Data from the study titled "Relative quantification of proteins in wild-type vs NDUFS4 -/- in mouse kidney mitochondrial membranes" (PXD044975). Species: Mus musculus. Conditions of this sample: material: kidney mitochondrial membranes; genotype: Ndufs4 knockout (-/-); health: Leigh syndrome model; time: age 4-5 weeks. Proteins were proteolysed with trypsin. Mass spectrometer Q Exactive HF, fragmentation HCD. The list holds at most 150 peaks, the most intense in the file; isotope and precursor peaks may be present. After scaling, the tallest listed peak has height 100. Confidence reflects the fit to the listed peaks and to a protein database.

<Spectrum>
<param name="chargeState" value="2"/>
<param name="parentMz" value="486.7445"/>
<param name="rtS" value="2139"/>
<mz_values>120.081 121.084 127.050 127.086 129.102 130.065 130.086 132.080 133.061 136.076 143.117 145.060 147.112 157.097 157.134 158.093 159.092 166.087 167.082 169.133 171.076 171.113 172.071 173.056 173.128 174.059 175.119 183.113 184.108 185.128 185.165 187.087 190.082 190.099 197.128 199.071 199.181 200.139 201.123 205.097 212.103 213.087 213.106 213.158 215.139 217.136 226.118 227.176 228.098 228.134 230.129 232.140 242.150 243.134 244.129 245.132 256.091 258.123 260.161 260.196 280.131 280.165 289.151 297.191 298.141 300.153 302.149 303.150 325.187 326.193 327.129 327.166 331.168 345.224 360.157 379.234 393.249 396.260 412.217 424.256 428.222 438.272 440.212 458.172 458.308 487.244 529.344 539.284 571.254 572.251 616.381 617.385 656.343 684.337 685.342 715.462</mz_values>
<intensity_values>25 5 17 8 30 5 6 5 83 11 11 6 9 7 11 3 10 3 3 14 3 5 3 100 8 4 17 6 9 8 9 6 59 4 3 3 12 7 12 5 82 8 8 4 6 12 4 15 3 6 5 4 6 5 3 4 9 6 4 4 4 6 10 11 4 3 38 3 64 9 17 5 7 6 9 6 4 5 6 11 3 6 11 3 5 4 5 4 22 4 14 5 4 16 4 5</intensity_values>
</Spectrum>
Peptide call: IMDPNIVGN
Confidence: 0.99
Elemental formula: C41H69N11O14S; Calculated monoisotopic mass: 971.4746 Da; Bonds covered: 6 of 8; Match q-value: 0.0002; Protein match: ATP synthase F(1) complex catalytic subunit beta, mitochondrial (Atp5f1b, P56480); Position in protein: 407-415; Species: Mus musculus; Residues the ladder does not order: I1-M2, P4-N5
Explained peaks: 133.06: y1, 190.08: y2, 289.15: y3, 245.13: b2, 360.16: b3, 571.25: b5, 684.34: b6, 172.07: y2-H2O, 173.06: y2-NH3, 217.14: a2, 656.34: a6, 325.19: internal-PNI, 327.13: internal-DPN, 424.26: internal-PNIV, 440.21: internal-DPNI, 458.17: internal-MDPN, 174.06: y2-NH3 isotope, 326.19: internal-PNI isotope, 685.34: b6 isotope